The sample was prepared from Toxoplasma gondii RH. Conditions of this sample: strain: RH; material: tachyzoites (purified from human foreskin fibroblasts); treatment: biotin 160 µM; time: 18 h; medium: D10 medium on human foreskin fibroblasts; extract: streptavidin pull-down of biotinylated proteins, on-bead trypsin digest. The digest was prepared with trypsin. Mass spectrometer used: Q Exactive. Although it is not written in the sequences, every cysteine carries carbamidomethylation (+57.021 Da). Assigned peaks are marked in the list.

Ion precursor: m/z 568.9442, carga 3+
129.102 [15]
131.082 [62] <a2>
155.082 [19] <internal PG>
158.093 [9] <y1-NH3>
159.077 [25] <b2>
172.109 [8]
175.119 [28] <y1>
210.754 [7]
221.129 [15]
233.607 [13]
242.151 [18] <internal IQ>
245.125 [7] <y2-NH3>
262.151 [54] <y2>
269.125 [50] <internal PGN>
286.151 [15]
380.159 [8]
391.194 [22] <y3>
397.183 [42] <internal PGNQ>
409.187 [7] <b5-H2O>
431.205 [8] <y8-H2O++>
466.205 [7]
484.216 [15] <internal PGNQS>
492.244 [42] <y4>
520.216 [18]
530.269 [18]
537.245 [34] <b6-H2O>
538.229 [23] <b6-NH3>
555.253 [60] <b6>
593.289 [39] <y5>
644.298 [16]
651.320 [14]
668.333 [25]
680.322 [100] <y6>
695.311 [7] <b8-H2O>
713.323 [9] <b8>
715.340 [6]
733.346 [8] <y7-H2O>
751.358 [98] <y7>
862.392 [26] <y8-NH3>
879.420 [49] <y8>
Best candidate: SAPGNQSAIQASTTESR
P(correct): 99%
Mods: none; Formula: C67H113N23O29; Monoisotopic mass: 1703.8075 Da; Share of listed intensity explained: 82%; Backbone bonds with an ion: 11 of 16; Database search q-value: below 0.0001; Observed mass: 1703.811 Da; Stretches of unproven order: S1-A2, P3-Q6, S7-A8